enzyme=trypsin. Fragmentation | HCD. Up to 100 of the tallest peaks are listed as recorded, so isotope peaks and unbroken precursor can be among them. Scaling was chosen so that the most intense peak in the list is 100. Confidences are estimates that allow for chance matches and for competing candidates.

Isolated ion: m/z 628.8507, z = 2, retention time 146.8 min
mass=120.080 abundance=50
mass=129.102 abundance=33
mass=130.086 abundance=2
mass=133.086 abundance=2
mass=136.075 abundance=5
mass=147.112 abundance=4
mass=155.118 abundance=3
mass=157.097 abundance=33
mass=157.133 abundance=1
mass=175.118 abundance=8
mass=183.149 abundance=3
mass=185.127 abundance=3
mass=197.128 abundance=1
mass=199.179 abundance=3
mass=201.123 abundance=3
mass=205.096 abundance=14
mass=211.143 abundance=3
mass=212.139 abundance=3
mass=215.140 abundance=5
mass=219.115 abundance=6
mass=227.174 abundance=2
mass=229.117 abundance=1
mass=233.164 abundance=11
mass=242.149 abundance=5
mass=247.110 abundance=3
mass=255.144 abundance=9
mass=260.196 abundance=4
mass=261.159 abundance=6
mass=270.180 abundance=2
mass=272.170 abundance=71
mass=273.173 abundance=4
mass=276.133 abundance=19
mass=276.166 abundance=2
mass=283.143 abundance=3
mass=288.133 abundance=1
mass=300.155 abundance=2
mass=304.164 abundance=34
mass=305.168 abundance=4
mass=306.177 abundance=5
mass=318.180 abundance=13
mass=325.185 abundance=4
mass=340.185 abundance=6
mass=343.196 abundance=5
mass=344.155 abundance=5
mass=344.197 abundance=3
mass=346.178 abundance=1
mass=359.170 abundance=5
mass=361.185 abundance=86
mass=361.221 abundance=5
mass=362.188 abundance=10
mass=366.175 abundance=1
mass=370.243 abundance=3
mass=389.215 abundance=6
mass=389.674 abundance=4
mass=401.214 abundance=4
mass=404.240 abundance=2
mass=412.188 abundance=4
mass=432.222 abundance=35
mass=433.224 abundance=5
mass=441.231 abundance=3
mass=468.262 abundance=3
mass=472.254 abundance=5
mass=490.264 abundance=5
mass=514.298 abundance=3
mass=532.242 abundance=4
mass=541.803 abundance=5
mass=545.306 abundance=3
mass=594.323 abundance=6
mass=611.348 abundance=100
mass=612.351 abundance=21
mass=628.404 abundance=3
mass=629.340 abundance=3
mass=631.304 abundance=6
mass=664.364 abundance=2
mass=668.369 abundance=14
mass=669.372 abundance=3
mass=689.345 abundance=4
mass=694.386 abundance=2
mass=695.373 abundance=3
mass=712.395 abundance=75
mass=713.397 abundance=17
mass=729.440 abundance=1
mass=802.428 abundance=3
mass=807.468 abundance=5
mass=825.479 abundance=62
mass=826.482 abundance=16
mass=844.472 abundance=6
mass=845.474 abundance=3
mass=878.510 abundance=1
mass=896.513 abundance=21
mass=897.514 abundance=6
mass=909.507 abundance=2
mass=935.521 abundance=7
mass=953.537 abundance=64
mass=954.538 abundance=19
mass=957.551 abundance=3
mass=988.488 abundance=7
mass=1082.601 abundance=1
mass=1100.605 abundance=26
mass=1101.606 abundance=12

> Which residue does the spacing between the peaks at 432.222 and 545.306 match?
The gap comes to 113.084. The residue that fits is leucine or isoleucine (L/I), residue mass 113.084.

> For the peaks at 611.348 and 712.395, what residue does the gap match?
Subtraction gives 101.047, which matches the residue mass of threonine (T) (101.048).

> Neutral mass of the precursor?
Evaluating 2 × (m/z − 1.00728) gives 1255.687 Da.

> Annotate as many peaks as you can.
y(1) +R = 175.118; y(2) +P = 272.170; y(3) +E = 401.214; y(4) +L = 514.298; y(5) +P = 611.348; y(5)^2+ = 306.177; y(6) +T = 712.395; y(7) +L = 825.479; y(8) +A = 896.513; y(9) +G = 953.537; y(10) +F = 1100.605; b(1) +(+43.01)-L = 157.097; b(2) +F = 304.164; b(3) +G = 361.185; b(4) +A = 432.222; b(5) +L = 545.306; y(2)-NH3 = 255.144; y(5)-NH3 = 594.323; y(6)-H2O = 694.386; y(6)-NH3 = 695.373; y(7)-H2O = 807.468; y(7)-H2O^2+ = 404.240; y(8)-H2O = 878.510; y(9)-H2O = 935.521; y(9)-H2O^2+ = 468.262; y(10)-H2O^2+ = 541.803; a(1) = 129.102; a(2) = 276.166; int(AL-CO) = 157.133; int(PL-CO) = 183.149; int(AL) = 185.127; int(LT-H2O) = 197.128; int(FG) = 205.096; int(PL) = 211.143; int(LT) = 215.140; int(GAL) = 242.149; int(FGA) = 276.133; int(PLE) = 340.185; int(GALT) = 343.196; int(FGAL) = 389.215; int(TPLE) = 441.231; imm(F) = 120.080; y(2) 13C = 273.173; b(2) 13C = 305.168; b(3) 13C = 362.188; b(4) 13C = 433.224; y(5) 13C = 612.351; y(6) 13C = 713.397; y(7) 13C = 826.482; y(8) 13C = 897.514; y(9) 13C = 954.538; y(10) 13C = 1101.606

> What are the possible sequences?
(+43.01)-LFGALTPLEPR
Chance of being right: 0.99

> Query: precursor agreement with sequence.
Referenced to the computed m/z of 628.8535, the error is -4.5 ppm.

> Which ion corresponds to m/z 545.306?
At m/z 545.306: b(5), corresponding to the first 5 residues (LFGAL), charge 1+.